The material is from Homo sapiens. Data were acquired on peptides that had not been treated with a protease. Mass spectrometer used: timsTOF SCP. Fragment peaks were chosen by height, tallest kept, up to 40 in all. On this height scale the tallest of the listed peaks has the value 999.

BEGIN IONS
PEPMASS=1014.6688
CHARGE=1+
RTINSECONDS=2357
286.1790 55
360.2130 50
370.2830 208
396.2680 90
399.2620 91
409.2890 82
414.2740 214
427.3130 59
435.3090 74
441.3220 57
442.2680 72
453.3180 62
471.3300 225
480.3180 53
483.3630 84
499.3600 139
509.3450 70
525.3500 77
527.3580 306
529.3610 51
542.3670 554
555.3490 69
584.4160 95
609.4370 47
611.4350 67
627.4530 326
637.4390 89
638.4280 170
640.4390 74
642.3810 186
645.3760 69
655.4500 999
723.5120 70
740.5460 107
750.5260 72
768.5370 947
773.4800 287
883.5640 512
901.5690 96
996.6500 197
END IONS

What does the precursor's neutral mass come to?
It is 1013.662 Da, since (m/z − 1.00728) × 1 gives that value.

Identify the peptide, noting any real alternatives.
KLKTALLDI [0.99]

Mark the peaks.
655.4500 = b6, 768.5370 = b7, 542.3670 = b5, 883.5640 = b8, 627.4530 = a6, 773.4800 = y7, 471.3300 = b4, 414.2740 = LKTA internal, 370.2830 = b3, 996.6500 = p-H2O, 638.4280 = b6-NH3, 740.5460 = a7, 399.2620 = TALL internal, 637.4390 = b6-H2O, 750.5260 = b7-H2O, 645.3760 = y6, 453.3180 = b4-H2O, 286.1790 = TAL internal, 360.2130 = y3

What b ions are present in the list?
b3, b4, b5, b6, b7 and b8.

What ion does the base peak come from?
It is b6 at m/z 655.4500: the first 6 residues (KLKTAL), charge 1+.

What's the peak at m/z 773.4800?
m/z 773.4800 is identified as y7, representing the last 7 residues (KTALLDI), charge 1+.

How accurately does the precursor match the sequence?
The m/z calculates to 1014.6558, so the error is +12.9 ppm.